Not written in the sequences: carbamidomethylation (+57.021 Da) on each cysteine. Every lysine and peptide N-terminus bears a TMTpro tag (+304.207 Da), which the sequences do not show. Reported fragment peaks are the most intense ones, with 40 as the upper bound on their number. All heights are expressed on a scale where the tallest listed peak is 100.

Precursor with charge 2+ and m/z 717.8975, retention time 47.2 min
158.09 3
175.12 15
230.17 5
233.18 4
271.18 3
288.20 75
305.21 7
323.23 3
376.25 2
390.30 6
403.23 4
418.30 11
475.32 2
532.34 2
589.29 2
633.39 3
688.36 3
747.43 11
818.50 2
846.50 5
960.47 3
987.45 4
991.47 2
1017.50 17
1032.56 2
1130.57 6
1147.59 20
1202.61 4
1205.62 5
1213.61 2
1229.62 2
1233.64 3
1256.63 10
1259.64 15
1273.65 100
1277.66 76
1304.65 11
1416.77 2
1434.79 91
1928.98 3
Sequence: IGGTNVGEDIR
Confidence: firm, 99%
Mods: only the fixed ones
Theoretical neutral mass: 1433.7799 Da
Matched intensity: 54%
Cleavages seen: 9 of 10
Protein's organism: Rattus norvegicus
Residues whose order the peaks leave open: G7-E8
Ions assigned: y1-NH3 at 158.09 | y1 at 175.12 | y2-NH3 at 271.18 | y2 at 288.20 | intact tag at 305.21 | a1 at 390.30 | y3 at 403.23 | b1 at 418.30 | b2 at 475.32 | b3 at 532.34 | y5 at 589.29 | b4 at 633.39 | y6 at 688.36 | b5 at 747.43 | a6 at 818.50 | b6 at 846.50 | y9 at 960.47 | y10 at 1017.50 | b8 at 1032.56 | b9-NH3 at 1130.57 | b9 at 1147.59 | p at 1434.79

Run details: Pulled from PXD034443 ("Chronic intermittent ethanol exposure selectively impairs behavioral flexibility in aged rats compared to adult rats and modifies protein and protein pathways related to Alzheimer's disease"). Sample from Rattus norvegicus. Recorded for this sample: material: hippocampus; time: aged (70 weeks old at start); tmt mix: ethanol gavage and water gavage rats; fraction: 19. The proteins had been digested by trypsin. Analysis was carried out on Q Exactive HF.